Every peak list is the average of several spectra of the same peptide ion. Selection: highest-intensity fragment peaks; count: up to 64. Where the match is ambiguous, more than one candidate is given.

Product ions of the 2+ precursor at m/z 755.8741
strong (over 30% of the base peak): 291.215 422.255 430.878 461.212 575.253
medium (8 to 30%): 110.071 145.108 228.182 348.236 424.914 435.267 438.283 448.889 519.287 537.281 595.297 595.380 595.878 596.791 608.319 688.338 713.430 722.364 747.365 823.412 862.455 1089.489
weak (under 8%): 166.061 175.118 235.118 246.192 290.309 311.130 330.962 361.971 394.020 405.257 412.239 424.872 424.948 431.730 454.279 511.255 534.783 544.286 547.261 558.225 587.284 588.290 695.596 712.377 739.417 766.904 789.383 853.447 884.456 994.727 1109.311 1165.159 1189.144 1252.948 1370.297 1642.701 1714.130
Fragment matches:
y1: 291.215
y2: 422.255
y3: 537.281
y4: 608.319
y5: 722.364
y6: 823.412
b3: 461.212
b4: 575.253
b5: 688.338
b6: 789.383
b9: 1089.489
b4-NH3: 558.225
a4: 547.261
p-NH3^2: 747.365
cleaved tag: 145.108
Potential peptides:
1. (itraq4)-SNDNLTNADMK(itraq4) (near certain)
Intensity explained: 45%

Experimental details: The analysed material came from Plasmodium falciparum. MS/MS fragmentation: HCD.